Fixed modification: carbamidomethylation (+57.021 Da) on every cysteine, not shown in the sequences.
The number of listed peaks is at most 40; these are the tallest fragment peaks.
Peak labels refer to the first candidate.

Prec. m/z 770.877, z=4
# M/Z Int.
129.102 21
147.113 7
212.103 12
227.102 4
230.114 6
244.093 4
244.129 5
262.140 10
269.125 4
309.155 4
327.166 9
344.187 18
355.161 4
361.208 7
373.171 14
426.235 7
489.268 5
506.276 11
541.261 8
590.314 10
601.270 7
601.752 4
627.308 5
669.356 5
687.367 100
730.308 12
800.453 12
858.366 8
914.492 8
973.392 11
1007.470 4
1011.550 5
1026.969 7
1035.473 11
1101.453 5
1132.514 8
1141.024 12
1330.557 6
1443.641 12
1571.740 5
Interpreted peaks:
* 687.367 = y6
* 129.102 = y1-H2O
* 344.187 = y6++
* 373.171 = b3
* 730.308 = b6
* 1443.641 = b12
* 212.103 = int PN
* 1141.024 = b20++
* 800.453 = y7
* 1035.473 = b18++
* 973.392 = b8
* 506.276 = y9++
* 262.140 = y2
* 590.314 = y5
* 327.166 = int PTQ
* 1132.514 = b20-NH3++
* 541.261 = int PTQVD
* 914.492 = y8
* 858.366 = b7
* 601.270 = b5
* 1026.969 = b18-NH3++
* 361.208 = y3
* 426.235 = int NLPT
* 147.113 = y1
* 1330.557 = b11
* 230.114 = int QT
* 1011.550 = y9
* 1571.740 = b13
* 1101.453 = b9
* 669.356 = y6-H2O
* 244.129 = b2
* 489.268 = y4
* 601.752 = b10++
* 309.155 = int PTQ-H2O
* 227.102 = b2-NH3
* 269.125 = int NGP
* 244.093 = int QD
* 355.161 = b3-H2O
Proposed sequence: KDEPMEQDQTQIKPETNGPNLPTQVDK (99%)
Mods: none; Share of listed intensity explained: 98%; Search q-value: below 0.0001; Protein: SWI/SNF-related matrix-associated actin-dependent regulator of chromatin subfamily E member 1-like isoform X1 (LOC113500358, A0A7E5W8B8); Protein positions: 395-421; Protein's organism: Trichoplusia ni; Order taken from the database: K1-D2, P4-M5, P14-G18

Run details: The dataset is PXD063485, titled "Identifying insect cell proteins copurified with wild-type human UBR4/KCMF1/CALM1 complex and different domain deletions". Source organism: Trichoplusia ni. Sample details: strain: High Five cells; material: purified recombinant human UBR4/KCMF1/CALM1 complex with copurified insect proteins; extract: HisTrap affinity and size-exclusion purification. The peptides result from digestion with trypsin. Which instrument and fragmentation? Orbitrap Exploris 480 and HCD.